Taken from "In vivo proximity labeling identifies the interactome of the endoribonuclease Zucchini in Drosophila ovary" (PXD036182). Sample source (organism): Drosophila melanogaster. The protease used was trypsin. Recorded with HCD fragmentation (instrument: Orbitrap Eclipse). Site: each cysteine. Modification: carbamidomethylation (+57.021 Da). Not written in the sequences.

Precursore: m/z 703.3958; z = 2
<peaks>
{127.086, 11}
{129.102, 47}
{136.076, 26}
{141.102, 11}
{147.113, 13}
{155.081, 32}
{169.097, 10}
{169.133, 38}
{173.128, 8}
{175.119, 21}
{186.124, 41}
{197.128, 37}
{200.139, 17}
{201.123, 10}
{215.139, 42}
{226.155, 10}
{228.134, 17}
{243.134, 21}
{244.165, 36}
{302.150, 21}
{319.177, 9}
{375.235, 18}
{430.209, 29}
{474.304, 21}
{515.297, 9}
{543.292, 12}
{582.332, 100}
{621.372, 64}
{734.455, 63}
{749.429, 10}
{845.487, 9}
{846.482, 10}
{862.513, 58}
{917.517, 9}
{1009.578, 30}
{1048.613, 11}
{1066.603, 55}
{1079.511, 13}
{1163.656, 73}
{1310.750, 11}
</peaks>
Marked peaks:
| m/z | ion |
|---|---|
| 127.086 | int(PG-CO) |
| 155.081 | int(PG) |
| 173.128 | int(VT-CO) |
| 175.119 | y1+ |
| 201.123 | int(VT) |
| 215.139 | a2+ |
| 243.134 | b2+ |
| 302.150 | int(PGF) |
| 375.235 | y3+ |
| 430.209 | int(PGFQ) |
| 474.304 | y4+ |
| 543.292 | int(PGFQL) |
| 582.332 | y10++ |
| 621.372 | y5+ |
| 734.455 | y6+ |
| 845.487 | y7-NH3+ |
| 862.513 | y7+ |
| 1009.578 | y8+ |
| 1066.603 | y9+ |
| 1163.656 | y10+ |
Suggested sequence: IEPGFQLFVTVR
ID confidence: very strong
Alternatives: none
Modifications: none
Intensity explained: 65%
Backbone bonds with an ion: 9 of 11
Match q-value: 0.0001
Protein match: Midasin (Dmel\CG13185, A8DYB0)
Location: 479-490
Observed mass: 1404.777 Da